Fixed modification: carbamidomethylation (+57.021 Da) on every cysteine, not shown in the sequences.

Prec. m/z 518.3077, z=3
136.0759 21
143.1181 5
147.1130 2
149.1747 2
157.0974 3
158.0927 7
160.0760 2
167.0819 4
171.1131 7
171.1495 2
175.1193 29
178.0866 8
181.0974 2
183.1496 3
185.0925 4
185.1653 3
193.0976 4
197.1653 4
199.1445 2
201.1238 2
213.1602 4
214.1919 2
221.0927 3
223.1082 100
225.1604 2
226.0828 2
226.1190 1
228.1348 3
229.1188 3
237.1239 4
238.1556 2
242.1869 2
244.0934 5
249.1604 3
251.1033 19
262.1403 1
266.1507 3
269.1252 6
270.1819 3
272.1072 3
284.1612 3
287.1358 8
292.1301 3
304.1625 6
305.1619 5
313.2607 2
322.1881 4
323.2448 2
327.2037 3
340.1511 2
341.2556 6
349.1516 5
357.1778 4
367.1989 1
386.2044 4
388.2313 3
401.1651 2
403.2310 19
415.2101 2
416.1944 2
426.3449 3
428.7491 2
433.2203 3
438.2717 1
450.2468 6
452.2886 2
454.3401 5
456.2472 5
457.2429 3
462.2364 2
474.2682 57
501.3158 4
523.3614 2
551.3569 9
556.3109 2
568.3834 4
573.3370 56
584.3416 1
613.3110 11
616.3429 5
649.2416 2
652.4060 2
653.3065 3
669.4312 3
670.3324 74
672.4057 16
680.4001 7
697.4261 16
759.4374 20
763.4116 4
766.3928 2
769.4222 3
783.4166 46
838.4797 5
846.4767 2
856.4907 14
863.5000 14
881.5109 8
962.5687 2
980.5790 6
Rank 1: KIVLNEPSVVAVER
Confidence in the match: 0.99
Alternative assignments: none close
PTMs: none
Formula: C69H121N19O21
Calculated mass: 1551.8984 Da
Share of listed intensity explained: 51%
From protein: Cell shape-determining protein MreB (ppx2, D5RB70)
Order taken from the database: K1-I2
Peak annotations: 143.1181 internal VA-CO, 157.0974 internal PS-CO, 158.0927 y1-NH3, 167.0819 internal PS-H2O, 171.1131 internal VA, 171.1495 internal VV-CO, 175.1193 y1, 185.0925 internal PS, 185.1653 internal IV-CO, 199.1445 internal VV, 201.1238 internal VE-CO, 213.1602 internal IV, 214.1919 a2, 225.1604 b2-NH3, 226.0828 internal NE-H2O, 228.1348 internal LN, 229.1188 internal VE, 242.1869 b2, 244.0934 internal NE, 266.1507 internal PSV-H2O, 270.1819 internal VVA, 284.1612 internal PSV, 287.1358 y2-NH3, 304.1625 y2, 313.2607 a3, 323.2448 b3-H2O, 327.2037 internal VLN, 341.2556 b3, 357.1778 internal LNE, 386.2044 y3-NH3, 403.2310 y3, 426.3449 a4, 428.7491 y8++, 454.3401 b4, 456.2472 internal VLNE, 457.2429 y4-NH3, 474.2682 y4, 551.3569 b5-NH3, 556.3109 y5-NH3, 568.3834 b5, 573.3370 y5, 669.4312 a6, 672.4057 y6, 680.4001 b6-NH3, 697.4261 b6, 759.4374 y7, 838.4797 y8-H2O, 856.4907 y8, 863.5000 b8-H2O, 881.5109 b8, 962.5687 b9-H2O, 980.5790 b9
Looks chimeric with: SYIGYQFR (2+, m/z 517.26): 251.1033 b2, 322.1881 y2, 450.2468 y3, 613.3110 y4, 670.3324 y5, 783.4166 y6

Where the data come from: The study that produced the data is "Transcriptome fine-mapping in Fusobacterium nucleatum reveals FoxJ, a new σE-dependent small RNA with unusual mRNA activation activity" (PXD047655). organism=Fusobacterium nucleatum subsp. nucleatum ATCC 23726. Recorded for this sample: strain: ATCC 23726; material: cells; genome: NZ_CP028109.1. The peptides result from digestion with trypsin. Acquisition details: instrument Orbitrap Fusion, fragmentation HCD.